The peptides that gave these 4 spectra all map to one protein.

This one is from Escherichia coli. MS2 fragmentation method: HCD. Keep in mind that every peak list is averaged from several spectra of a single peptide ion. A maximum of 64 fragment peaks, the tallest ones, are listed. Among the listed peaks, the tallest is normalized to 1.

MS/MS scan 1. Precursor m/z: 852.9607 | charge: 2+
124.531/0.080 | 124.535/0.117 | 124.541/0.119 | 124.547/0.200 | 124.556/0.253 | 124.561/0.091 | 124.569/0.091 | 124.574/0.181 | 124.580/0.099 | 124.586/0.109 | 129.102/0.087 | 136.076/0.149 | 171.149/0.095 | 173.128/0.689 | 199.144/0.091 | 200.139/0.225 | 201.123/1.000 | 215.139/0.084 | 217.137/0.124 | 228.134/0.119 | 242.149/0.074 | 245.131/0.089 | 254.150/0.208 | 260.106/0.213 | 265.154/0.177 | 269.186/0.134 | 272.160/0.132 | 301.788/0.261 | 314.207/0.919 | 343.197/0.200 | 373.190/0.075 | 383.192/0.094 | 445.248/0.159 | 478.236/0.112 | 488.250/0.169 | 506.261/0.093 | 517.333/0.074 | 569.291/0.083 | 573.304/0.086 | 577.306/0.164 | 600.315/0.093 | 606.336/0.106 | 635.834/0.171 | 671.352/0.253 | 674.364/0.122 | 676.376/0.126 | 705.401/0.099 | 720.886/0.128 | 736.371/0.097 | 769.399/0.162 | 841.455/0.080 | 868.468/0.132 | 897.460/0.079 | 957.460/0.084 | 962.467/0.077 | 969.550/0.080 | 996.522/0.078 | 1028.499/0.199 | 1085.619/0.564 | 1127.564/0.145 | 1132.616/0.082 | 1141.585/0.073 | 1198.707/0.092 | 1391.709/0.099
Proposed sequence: SLIMQYKPTHAAVVF
Estimated probability: 0.99
Peak labels: 201.123 b_2+; 314.207 b_3+; 173.128 a_2+; 671.352 b_12++; 265.154 y_2+; 635.834 b_11++; 577.306 int. PTHAAV; 445.248 b_4+; 136.076 Imm-Y; 720.886 b_13++; 478.236 int. PTHAA; 1391.709 y_12+; 736.371 b_6+; 600.315 b_10++; 573.304 b_5+; 1132.616 y_10+; 841.455 y_8+; 969.550 y_9+; 373.190 int. IMQ; 242.149 int. AAV

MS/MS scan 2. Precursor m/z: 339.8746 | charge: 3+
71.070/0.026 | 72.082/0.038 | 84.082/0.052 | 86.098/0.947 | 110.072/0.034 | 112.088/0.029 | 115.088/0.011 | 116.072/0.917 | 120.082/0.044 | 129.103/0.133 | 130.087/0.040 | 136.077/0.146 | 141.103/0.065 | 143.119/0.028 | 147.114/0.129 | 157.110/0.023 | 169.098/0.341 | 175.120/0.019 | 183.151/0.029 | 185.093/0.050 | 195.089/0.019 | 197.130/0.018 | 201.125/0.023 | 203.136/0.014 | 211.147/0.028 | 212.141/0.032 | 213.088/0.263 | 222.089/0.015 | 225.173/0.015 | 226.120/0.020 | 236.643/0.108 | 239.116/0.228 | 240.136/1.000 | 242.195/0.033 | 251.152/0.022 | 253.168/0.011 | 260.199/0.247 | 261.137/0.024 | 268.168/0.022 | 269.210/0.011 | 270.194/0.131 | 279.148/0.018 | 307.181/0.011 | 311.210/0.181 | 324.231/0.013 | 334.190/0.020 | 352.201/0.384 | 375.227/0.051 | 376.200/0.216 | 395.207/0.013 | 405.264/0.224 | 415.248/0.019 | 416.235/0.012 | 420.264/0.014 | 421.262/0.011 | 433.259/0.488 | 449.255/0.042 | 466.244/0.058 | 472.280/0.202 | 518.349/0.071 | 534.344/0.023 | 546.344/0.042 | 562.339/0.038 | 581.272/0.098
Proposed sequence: RLYLPDIK
Estimated probability: 0.99
Peak labels: 86.098 Imm-L/I; 433.259 b_3+; 260.199 y_2+; 405.264 a_3+; 472.280 y_4+; 136.077 Imm-Y; 129.103 y_1-H2O+; 270.194 b_2+; 147.114 y_1+; 236.643 y_4++; 518.349 a_4+; 84.082 Imm-K-NH3; 375.227 y_3+; 546.344 b_4+; 130.087 y_1-NH3+; 112.088 Imm-R-NH3; 415.248 b_3-H2O+; 416.235 b_3-NH3+; 253.168 b_2-NH3+

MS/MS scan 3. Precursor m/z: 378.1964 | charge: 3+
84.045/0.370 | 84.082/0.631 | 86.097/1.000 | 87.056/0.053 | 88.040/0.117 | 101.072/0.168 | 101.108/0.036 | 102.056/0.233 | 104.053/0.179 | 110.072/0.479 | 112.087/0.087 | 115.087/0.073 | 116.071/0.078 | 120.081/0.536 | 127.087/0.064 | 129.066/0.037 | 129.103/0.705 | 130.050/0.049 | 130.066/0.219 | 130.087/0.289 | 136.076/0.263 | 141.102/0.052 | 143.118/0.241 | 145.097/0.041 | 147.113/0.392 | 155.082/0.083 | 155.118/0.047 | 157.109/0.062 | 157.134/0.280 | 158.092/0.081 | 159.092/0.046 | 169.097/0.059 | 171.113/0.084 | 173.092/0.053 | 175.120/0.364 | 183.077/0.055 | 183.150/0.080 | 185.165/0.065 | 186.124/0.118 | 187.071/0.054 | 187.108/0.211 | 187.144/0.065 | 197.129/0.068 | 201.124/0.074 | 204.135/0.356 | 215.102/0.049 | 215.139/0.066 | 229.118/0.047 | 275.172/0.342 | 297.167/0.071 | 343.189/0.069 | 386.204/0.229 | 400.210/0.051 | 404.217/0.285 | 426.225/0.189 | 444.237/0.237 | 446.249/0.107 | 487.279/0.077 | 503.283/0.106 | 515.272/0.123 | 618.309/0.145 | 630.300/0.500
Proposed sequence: RWTADVEAGK
Estimated probability: 0.99
Peak labels: 129.103 y_1-H2O+; 84.082 Imm-K-NH3; 630.300 b_5+; 147.113 y_1+; 84.045 Imm-E-H2O; 204.135 y_2+; 275.172 y_3+; 130.087 y_1-NH3+; 404.217 y_4+; 444.237 b_3+; 102.056 Imm-E; 386.204 y_4-H2O+; 187.108 y_2-NH3+; 426.225 b_3-H2O+; 618.309 y_6+; 515.272 b_4+; 186.124 y_2-H2O+; 88.040 Imm-D; 503.283 y_5+; 112.087 Imm-R-NH3; 487.279 a_4+; 343.189 b_2+; 159.092 Imm-W; 101.108 Imm-K

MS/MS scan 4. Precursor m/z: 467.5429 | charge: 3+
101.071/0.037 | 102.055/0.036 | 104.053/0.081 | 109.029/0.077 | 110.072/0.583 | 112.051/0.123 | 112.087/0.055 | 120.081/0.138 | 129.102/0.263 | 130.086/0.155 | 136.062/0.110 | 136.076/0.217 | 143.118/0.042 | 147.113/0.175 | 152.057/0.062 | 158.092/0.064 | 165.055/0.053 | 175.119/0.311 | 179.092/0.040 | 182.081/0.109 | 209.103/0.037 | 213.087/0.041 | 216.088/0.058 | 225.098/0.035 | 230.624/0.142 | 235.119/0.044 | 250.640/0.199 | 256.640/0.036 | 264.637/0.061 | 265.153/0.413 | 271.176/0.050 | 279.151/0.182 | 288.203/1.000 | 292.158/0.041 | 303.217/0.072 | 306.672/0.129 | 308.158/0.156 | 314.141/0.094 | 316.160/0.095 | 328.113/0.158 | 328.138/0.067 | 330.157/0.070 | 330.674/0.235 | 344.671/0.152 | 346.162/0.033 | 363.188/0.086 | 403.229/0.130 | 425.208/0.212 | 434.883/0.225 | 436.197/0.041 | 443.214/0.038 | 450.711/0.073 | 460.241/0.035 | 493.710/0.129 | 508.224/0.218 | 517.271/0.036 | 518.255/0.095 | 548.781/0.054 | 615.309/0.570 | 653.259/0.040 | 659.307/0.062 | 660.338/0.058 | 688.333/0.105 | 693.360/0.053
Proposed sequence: S(+79.97)HRPPMPDDLR
Estimated probability: 0.99
Peak labels: 288.203 y_2+; 110.072 Imm-H; 615.309 y_5+; 175.119 y_1+; 434.883 p-H3PO4+++; 508.224 b_9-H3PO4++; 279.151 b_5-H3PO4++; 328.113 int. PDD; 308.158 y_5++; 344.671 b_6-H3PO4++; 230.624 b_4-H3PO4++; 403.229 y_3+; 688.333 b_6-H3PO4+; 518.255 y_4+; 363.188 b_3-H3PO4+; 104.053 Imm-M; 450.711 b_8-H3PO4++; 328.138 b_5++; 158.092 y_1-NH3+; 112.087 Imm-R-NH3; 548.781 y_9++; 271.176 y_2-NH3+; 213.087 int. PD; 653.259 int. PPMPDD; 460.241 b_4-H3PO4+

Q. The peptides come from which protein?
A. DNA polymerase I (polA, P00582).

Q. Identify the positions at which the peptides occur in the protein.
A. SLIMQYKPTHAAVVF (48-62), SHRPPMPDDLR (79-89), RWTADVEAGK (286-295), RLYLPDIK (822-829).

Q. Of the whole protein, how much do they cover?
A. 44/928 residues (5%).